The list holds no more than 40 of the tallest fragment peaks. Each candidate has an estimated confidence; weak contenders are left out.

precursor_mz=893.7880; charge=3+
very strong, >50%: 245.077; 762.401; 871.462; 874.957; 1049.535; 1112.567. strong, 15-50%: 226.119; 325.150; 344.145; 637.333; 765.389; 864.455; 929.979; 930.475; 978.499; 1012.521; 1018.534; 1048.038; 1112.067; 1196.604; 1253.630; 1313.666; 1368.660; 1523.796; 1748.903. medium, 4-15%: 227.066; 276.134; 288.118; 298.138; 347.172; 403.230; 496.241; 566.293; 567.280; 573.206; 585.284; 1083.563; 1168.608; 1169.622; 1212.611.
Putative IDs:
#1 EDVLGAAFQPQPLTGHFPQETQLR [0.99]
Modifications: none; Chemical formula: C120H183N33O37; Backbone bonds with an ion: 12 of 23; Taxon: Paracoccus denitrificans; Observed mass: 2678.342 Da; Residues the ladder does not order: E1-D2, F8-Q9, P10-Q11, P12-L13, G15-H16, P18-R24
Interpreted peaks: 871.46 y7, 1018.53 y8, 1212.61 y10, 1313.67 y11, 1523.80 y13, 762.40 y13 2+, 1748.90 y15, 874.96 y15 2+, 1012.52 y17 2+, 1048.04 y18 2+, 1083.56 y19 2+, 1112.07 y20 2+, 1168.61 y21 2+, 245.08 b2, 344.15 b3, 585.28 b6, 929.98 y16-H2O 2+, 930.48 y16-NH3 2+, 227.07 b2-H2O, 496.24 b5-H2O, 567.28 b6-H2O, 226.12 internal QP, 276.13 internal FQ, 347.17 internal AFQ, 1112.57 y20 2+ isotope
Another precursor seems to contribute: ETGMDGFANVQAYLDR, 2+, precursor 893.91. Ions: 288.12 b3, 403.23 y3, 566.29 y4, 637.33 y5, 765.39 y6, 864.46 y7, 978.50 y8, 1049.54 y9, 1196.60 y10, 1253.63 y11, 1368.66 y12

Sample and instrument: Taxonomy: Paracoccus denitrificans SD1. Protease used: trypsin. Precursors were fragmented using HCD; instrument: Orbitrap Exploris 480.